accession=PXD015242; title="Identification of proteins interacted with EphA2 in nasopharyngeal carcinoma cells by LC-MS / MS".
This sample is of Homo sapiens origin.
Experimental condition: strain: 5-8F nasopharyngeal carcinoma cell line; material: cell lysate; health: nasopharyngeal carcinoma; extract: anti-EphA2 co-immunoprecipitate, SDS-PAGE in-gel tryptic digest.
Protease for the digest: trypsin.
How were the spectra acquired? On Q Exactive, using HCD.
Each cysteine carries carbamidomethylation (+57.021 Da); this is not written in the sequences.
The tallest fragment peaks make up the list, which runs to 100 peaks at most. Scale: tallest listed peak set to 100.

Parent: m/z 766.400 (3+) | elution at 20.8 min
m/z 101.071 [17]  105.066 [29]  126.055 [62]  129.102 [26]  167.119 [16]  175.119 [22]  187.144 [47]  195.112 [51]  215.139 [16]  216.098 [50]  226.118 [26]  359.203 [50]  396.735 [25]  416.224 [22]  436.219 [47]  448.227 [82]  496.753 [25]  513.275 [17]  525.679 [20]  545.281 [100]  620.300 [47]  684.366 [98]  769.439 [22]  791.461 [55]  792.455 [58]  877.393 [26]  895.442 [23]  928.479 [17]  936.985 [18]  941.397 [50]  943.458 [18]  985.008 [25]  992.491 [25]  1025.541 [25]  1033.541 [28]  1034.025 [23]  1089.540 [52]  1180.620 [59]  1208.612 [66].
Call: TRSEPLPPSATAPPPPGPM[+15.9949]QPR
Certainty: toss-up, 60%
Measured neutral mass: 2296.178 Da
Peaks accounted for:
  175.119 y1
  895.442 y8
  448.227 y8++
  992.491 y9
  496.753 y9++
  1089.540 y10
  545.281 y10++
  684.366 b6
  1208.612 b12
  416.224 y8-CH4SO++
  101.071 imm. Q